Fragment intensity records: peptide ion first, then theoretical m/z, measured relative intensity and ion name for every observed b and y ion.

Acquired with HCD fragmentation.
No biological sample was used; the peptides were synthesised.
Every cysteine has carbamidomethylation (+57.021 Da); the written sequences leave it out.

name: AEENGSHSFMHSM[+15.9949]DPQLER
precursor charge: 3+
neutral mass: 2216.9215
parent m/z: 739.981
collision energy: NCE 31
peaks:
175.1190 [13] [y1]
201.0870 [33] [b2]
304.1616 [2] [y2]
330.1296 [4] [b3]
496.2293 [2] [y8^2]
564.7587 [10] [y9^2]
614.2460 [6] [b11^2]
630.2790 [17] [y10^2]
642.3569 [100] [y5]
657.7620 [3] [b12^2]
703.8132 [3] [y11^2]
725.2849 [2] [b7]
747.3292 [12] [y12^2]
757.3839 [8] [y6]
788.7932 [14] [b14^2]
815.8587 [13] [y13^2]
859.3747 [8] [y14^2]
887.8854 [17] [y15^2]
904.4193 [10] [y7]
944.9069 [16] [y16^2]
959.3854 [3] [b9]
991.4513 [18] [y8]
1009.4282 [13] [y17^2]
1090.4258 [8] [b10]
1128.5103 [6] [y9]
1259.5507 [3] [y10]
END

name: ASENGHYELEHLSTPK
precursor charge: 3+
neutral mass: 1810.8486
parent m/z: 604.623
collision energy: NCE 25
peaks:
147.1128 [12] [y1]
159.0764 [36] [b2]
244.1656 [25] [y2]
288.1190 [5] [b3]
341.6978 [39] [y6^2]
345.2133 [6] [y3]
402.1619 [5] [b4]
406.2191 [8] [y7^2]
432.2453 [22] [y4]
444.6778 [3] [b8^2]
459.1834 [3] [b5]
462.7611 [19] [y8^2]
501.2198 [5] [b9^2]
527.2824 [5] [y9^2]
545.3293 [30] [y5]
565.7411 [5] [b10^2]
596.2423 [8] [b6]
608.8140 [34] [y10^2]
634.2706 [34] [b11^2]
677.3435 [31] [y11^2]
682.3882 [28] [y6]
690.8126 [25] [b12^2]
705.8542 [53] [y12^2]
734.3286 [9] [b13^2]
759.3057 [3] [b7]
762.8757 [95] [y13^2]
784.8524 [23] [b14^2]
811.4308 [11] [y7]
827.3970 [100] [y14^2]
833.3788 [3] [b15^2]
870.9130 [58] [y15^2]
888.3483 [12] [b8]
924.5149 [5] [y8]
1001.4323 [9] [b9]
1053.5575 [3] [y9]
1130.4749 [14] [b10]
1216.6208 [5] [y10]
END

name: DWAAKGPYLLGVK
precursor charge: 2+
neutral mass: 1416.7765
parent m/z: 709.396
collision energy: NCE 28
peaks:
147.1128 [16] [y1]
246.1812 [6] [y2]
302.1135 [43] [b2]
303.2027 [20] [y3]
373.1506 [67] [b3]
416.2867 [10] [y4]
444.1878 [30] [b4]
487.8053 [10] [y9^2]
501.7558 [2] [b9^2]
523.3239 [13] [y10^2]
529.3708 [3] [y5]
558.2979 [1] [b10^2]
558.8424 [43] [y11^2]
572.2827 [4] [b5]
586.8086 [4] [b11^2]
629.3042 [9] [b6]
651.8821 [48] [y12^2]
789.4869 [19] [y7]
846.5084 [100] [y8]
889.4203 [3] [b8]
974.6033 [40] [y9]
1002.5043 [6] [b9]
1045.6405 [30] [y10]
1115.5884 [5] [b10]
1116.6776 [19] [y11]
1172.6099 [9] [b11]
1271.6783 [7] [b12]
END

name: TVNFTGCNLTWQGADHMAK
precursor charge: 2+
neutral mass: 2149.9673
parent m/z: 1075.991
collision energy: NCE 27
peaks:
201.1234 [22] [b2]
315.1663 [46] [b3]
349.1904 [25] [y3]
486.2493 [28] [y4]
729.3348 [50] [y7]
845.3773 [24] [y15^2]
857.3934 [22] [y8]
918.9114 [40] [y16^2]
967.4196 [41] [b17^2]
975.9329 [100] [y17^2]
1043.4728 [75] [y9]
1144.5204 [68] [y10]
1371.6473 [28] [y12]
1531.6781 [19] [y13]
1588.6995 [67] [y14]
1689.7472 [39] [y15]
END

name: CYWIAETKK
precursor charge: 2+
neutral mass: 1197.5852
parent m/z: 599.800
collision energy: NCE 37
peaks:
147.1128 [26] [y1]
275.2078 [36] [y2]
324.1013 [91] [b2]
376.2554 [59] [y3]
505.2980 [24] [y4]
510.1806 [54] [b3]
576.3351 [100] [y5]
623.2646 [4] [b4]
689.4192 [76] [y6]
694.3018 [1] [b5]
875.4985 [91] [y7]
1038.5619 [9] [y8]
END

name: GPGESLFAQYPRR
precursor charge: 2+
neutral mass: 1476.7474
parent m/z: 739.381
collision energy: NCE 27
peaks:
155.0815 [11] [b2]
175.1190 [91] [y1]
212.1030 [13] [b3]
341.1456 [38] [b4]
428.2728 [13] [y3]
525.7958 [20] [y8^2]
541.2617 [11] [b6]
569.3118 [100] [y9^2]
591.3362 [15] [y4]
652.3251 [24] [b12^2]
662.3439 [38] [y11^2]
688.3301 [13] [b7]
710.8702 [24] [y12^2]
790.4318 [16] [y6]
937.5002 [13] [y7]
1137.6163 [11] [y9]
1303.6429 [49] [b12]
END

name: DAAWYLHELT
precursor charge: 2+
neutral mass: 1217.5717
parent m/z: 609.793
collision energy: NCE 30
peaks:
120.0655 [27] [y1]
187.0713 [100] [b2]
233.1496 [3] [y2]
258.1085 [30] [b3]
444.1878 [11] [b4]
481.2425 [8] [y7^2]
493.7220 [1] [b8^2]
499.2511 [33] [y4]
607.2511 [4] [b5]
612.3351 [18] [y5]
720.3351 [2] [b6]
775.3985 [34] [y6]
857.3940 [5] [b7]
961.4778 [25] [y7]
986.4366 [21] [b8]
1032.5149 [11] [y8]
1099.5208 [6] [b9]
END

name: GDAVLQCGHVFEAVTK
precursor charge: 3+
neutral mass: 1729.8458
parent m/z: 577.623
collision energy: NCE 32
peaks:
147.1128 [16] [y1]
173.0557 [16] [b2]
244.0928 [57] [b3]
248.1605 [37] [y2]
343.1612 [10] [b4]
347.2289 [9] [y3]
418.2660 [8] [y4]
465.7558 [3] [y8^2]
494.2665 [3] [y9^2]
547.3086 [3] [y5]
574.2819 [30] [y10^2]
638.3112 [15] [y11^2]
694.3770 [19] [y6]
694.8532 [100] [y12^2]
744.3874 [16] [y13^2]
779.9059 [12] [y14^2]
793.4454 [10] [y7]
930.5043 [10] [y8]
987.5258 [18] [y9]
1147.5564 [32] [y10]
END